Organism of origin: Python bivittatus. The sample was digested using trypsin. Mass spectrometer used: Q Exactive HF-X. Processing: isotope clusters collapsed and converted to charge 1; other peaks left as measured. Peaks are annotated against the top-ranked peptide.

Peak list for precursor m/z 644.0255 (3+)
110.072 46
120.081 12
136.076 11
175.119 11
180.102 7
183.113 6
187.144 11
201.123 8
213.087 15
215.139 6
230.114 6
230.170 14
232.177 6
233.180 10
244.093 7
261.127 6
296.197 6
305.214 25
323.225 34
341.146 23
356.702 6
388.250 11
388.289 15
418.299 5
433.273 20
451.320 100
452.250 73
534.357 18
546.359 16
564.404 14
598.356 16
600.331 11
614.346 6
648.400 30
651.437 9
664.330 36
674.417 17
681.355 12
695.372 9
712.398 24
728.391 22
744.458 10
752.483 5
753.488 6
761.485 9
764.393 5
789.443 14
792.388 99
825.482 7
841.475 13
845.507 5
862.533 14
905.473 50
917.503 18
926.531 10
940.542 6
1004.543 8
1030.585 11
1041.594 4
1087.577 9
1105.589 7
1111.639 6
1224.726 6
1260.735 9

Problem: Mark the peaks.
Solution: y1 (451.320), y2 (598.356), y3 (712.398), y3^2 (356.702), y4 (825.482), y5 (926.531), b1 (452.250), b3 (664.330), b4 (792.388), b5 (905.473), b6 (1004.543), b7 (1105.589), y2-CH4SO (534.357), y3-CH4SO (648.400), y3-NH3 (695.372), y4-CH4SO (761.485), y5-CH4SO (862.533), b3-CH4SO (600.331), b4-CH4SO (728.391), b5-CH4SO (841.475), b6-CH4SO (940.542), b7-CH4SO (1041.594), b7-H2O (1087.577), a4 (764.393), VT-H2O internal (183.113), TL-CO internal (187.144), VT internal (201.123), PD internal (213.087), TL internal (215.139), DQ internal (244.093), PDQ internal (341.146), intact tag (305.214)

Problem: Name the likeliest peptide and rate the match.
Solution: [TMTpro]-M[Oxidation]PDQLVTLNM[Oxidation]K[TMTpro]
Est. probability: 99%
Alternative assignments: none found